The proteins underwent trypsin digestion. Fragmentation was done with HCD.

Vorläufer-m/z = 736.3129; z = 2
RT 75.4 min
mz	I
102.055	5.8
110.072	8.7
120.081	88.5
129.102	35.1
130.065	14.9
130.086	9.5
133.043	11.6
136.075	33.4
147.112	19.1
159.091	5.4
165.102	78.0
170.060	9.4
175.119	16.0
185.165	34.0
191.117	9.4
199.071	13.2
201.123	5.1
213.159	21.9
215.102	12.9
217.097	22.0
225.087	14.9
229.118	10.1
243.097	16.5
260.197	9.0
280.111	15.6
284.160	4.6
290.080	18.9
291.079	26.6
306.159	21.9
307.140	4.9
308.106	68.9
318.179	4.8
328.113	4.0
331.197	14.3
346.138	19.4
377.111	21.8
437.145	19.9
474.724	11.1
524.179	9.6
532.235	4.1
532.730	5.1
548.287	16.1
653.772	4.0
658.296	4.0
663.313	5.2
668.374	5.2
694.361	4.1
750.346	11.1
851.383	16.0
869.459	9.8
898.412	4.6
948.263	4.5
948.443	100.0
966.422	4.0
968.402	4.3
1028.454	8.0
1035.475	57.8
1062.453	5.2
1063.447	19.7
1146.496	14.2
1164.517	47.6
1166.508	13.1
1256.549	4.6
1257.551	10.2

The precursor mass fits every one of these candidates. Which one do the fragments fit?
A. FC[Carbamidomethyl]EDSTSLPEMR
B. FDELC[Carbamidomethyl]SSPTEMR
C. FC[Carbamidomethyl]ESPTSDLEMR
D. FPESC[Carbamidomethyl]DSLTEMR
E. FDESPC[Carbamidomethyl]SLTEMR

The answer is C. Series b and y, matched ions: 6 for A, 2 for B, 13 for C, 3 for D and 2 for E.

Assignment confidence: confident, 99%
Assigned peaks:
175.119 → y1
306.159 → y2
548.287 → y4
663.313 → y5
750.346 → y6
851.383 → y7
948.443 → y8
474.724 → y8^2+
1035.475 → y9
1164.517 → y10
308.106 → b2
437.145 → b3
524.179 → b4
1146.496 → y10-H2O
653.772 → y11-H2O^2+
280.111 → a2
201.123 → int DL-CO
229.118 → int DL
290.080 → int C[Carbamidomethyl]E
377.111 → int C[Carbamidomethyl]ES
102.055 → imm E
120.081 → imm F
133.043 → imm C(cam)